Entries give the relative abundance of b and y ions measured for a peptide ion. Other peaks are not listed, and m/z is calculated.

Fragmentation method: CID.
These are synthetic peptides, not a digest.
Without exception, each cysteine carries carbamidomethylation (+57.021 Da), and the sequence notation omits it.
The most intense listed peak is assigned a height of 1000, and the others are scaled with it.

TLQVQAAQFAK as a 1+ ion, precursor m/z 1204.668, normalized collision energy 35
1103.621 = 60 "y_10", 1058.563 = 310 "b_10",
990.537 = 440 "y_9", 987.526 = 860 "b_9",
862.478 = 610 "y_8", 840.457 = 360 "b_8",
763.410 = 650 "y_7", 712.399 = 500 "b_7",
641.362 = 290 "b_6", 635.351 = 1000 "y_6",
570.325 = 110 "b_5", 564.314 = 890 "y_5",
493.277 = 530 "y_4", 442.266 = 90 "b_4",
365.218 = 100 "y_3", 343.198 = 40 "b_3"

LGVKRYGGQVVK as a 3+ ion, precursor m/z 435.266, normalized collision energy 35
1058.611 = 20 "b_10", 959.542 = 20 "b_9",
774.462 = 10 "b_7", 750.414 = 30 "y_7",
717.441 = 20 "b_6", 595.854 = 1000 "y_11²⁺",
587.351 = 130 "y_6", 579.343 = 950 "b_11²⁺",
567.343 = 370 "y_10²⁺", 554.377 = 40 "b_5",
530.330 = 620 "y_5", 529.809 = 700 "b_10²⁺",
517.809 = 370 "y_9²⁺", 480.275 = 300 "b_9²⁺",
473.308 = 90 "y_4", 453.761 = 130 "y_8²⁺",
416.245 = 790 "b_8²⁺", 398.276 = 910 "b_4",
387.735 = 30 "b_7²⁺", 375.711 = 10 "y_7²⁺",
359.224 = 20 "b_6²⁺", 345.250 = 40 "y_3",
277.692 = 20 "b_5²⁺", 270.181 = 30 "b_3",
246.181 = 60 "y_2", 171.113 = 60 "b_2",
147.113 = 140 "y_1"

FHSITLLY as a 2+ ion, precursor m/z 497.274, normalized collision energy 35
812.466 = 1000 "b_7", 699.382 = 200 "b_6",
586.298 = 40 "b_5", 509.297 = 10 "y_4",
485.251 = 20 "b_4", 408.249 = 30 "y_3",
406.737 = 390 "b_7²⁺", 295.165 = 140 "y_2",
182.081 = 460 "y_1"

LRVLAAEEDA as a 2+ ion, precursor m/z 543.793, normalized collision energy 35
997.531 = 30 "b_9", 882.504 = 260 "b_8",
817.394 = 30 "y_8", 753.462 = 260 "b_7",
718.325 = 20 "y_7", 624.419 = 280 "b_6",
605.241 = 80 "y_6", 553.382 = 190 "b_5",
534.204 = 180 "y_5", 499.269 = 1000 "b_9²⁺",
487.251 = 30 "y_9²⁺", 482.345 = 180 "b_4",
463.167 = 100 "y_4", 441.756 = 60 "b_8²⁺",
377.235 = 20 "b_7²⁺", 369.261 = 30 "b_3",
334.124 = 50 "y_3", 270.192 = 30 "b_2",
205.082 = 80 "y_2"